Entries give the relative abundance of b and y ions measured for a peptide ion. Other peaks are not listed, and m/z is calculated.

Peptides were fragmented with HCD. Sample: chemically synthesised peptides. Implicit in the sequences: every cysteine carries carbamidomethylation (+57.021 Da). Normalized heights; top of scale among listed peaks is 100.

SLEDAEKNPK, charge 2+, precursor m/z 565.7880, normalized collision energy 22
147.113|3 y1
201.123|60 b2
244.166|28 y2
330.166|19 b3
358.208|25 y3
401.209|17 y7²⁺
445.193|17 b4
465.730|100 y8²⁺
486.303|35 y4
516.230|9 b5
522.272|16 y9²⁺
615.346|19 y5
645.273|23 b6
686.383|21 y6
773.368|8 b7
801.410|45 y7
887.411|28 b8
930.453|67 y8

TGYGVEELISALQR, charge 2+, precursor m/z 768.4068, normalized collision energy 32
159.076|7 b2
175.119|17 y1
303.178|14 y2
322.140|14 b3
379.161|33 b4
416.262|14 y3
478.230|18 b5
487.299|23 y4
574.331|90 y5
607.272|5 b6
687.415|69 y6
689.372|2 y12²⁺
736.315|5 b7
800.499|46 y7
849.399|7 b8
929.541|49 y8
962.483|2 b9
1058.584|100 y9
1157.652|15 y10
1214.674|40 y11
1377.737|2 y12

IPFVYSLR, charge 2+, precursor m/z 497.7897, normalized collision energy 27
175.119|1 y1
211.144|7 b2
358.213|3 b3
375.235|3 y3
392.721|1 y6²⁺
441.248|100 y7²⁺
457.281|1 b4
538.298|17 y4
637.367|20 y5
784.435|24 y6
881.488|13 y7

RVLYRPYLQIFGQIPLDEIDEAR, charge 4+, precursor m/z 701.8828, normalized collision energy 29
175.119|2 y1
246.156|4 y2
375.199|5 y3
490.226|9 y4
529.262|42 y9²⁺
583.338|2 b14³⁺
585.804|2 y10²⁺
595.346|7 b9²⁺
603.310|7 y5
651.888|21 b10²⁺
653.384|1 b16³⁺
725.422|13 b11²⁺
732.352|9 y6
753.933|10 b12²⁺
817.962|100 b13²⁺
847.379|26 y7
874.504|47 b14²⁺
960.463|10 y8
979.572|1 b16²⁺
1057.516|49 y9
1101.607|1 b18²⁺

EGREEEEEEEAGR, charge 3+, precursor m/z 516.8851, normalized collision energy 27
175.119|5 y1
216.614|2 y4²⁺
232.140|40 y2
281.135|5 y5²⁺
301.132|2 b5²⁺
303.178|72 y3
343.172|2 b3
345.656|3 y6²⁺
365.654|7 b6²⁺
410.178|2 y7²⁺
430.175|17 b7²⁺
432.220|91 y4
472.215|4 b4
494.696|18 b8²⁺
559.218|10 b9²⁺
561.263|100 y5
601.258|15 b5
623.739|4 b10²⁺
690.305|52 y6
710.303|3 y12²⁺
730.300|36 b6
819.348|13 y7
859.343|38 b7
948.391|1 y8
988.385|21 b8
1117.428|6 b9

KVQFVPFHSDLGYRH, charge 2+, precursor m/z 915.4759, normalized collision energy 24
156.077|3 y1
228.171|1 b2
312.178|1 y2
356.229|7 b3
503.298|8 b4
532.263|3 y4
602.366|82 b5
614.797|3 y10²⁺
645.347|22 y5
699.419|2 b6
760.374|2 y6
801.894|25 y13²⁺
837.941|17 b14²⁺
846.487|4 b7
851.428|22 y14²⁺
983.546|5 b8
984.465|7 y8
1131.533|3 y9
1185.605|13 b10
1228.586|100 y10
1327.654|7 y11
1474.723|3 y12

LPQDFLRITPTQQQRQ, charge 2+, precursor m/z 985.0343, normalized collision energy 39
147.076|19 y1
211.144|19 b2
303.178|18 y2
339.203|7 b3
431.236|12 y3
454.230|26 b4
559.295|12 y4
601.298|22 b5
628.347|5 y10²⁺
684.889|7 y11²⁺
687.353|9 y5
714.382|8 b6
758.423|100 y12²⁺
788.401|7 y6
815.937|14 y13²⁺
870.483|28 b7
885.454|78 y7
912.000|27 b15²⁺
928.492|16 y15²⁺
983.567|7 b8
986.501|49 y8
1084.615|20 b9
1099.585|47 y9
1255.687|4 y10
1282.715|9 b11
1410.774|14 b12
1538.833|5 b13
1666.891|5 b14

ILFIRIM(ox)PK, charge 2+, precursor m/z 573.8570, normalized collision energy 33
147.113|12 y1
227.175|46 b2
244.166|43 y2
322.218|2 b5²⁺
374.244|6 b3
387.239|2 y6²⁺
391.201|6 y3
460.773|21 y7²⁺
504.285|5 y4
517.315|45 y8²⁺
643.429|10 b5
660.386|10 y5
773.470|20 y6
903.548|43 b7
920.539|100 y7
1033.623|31 y8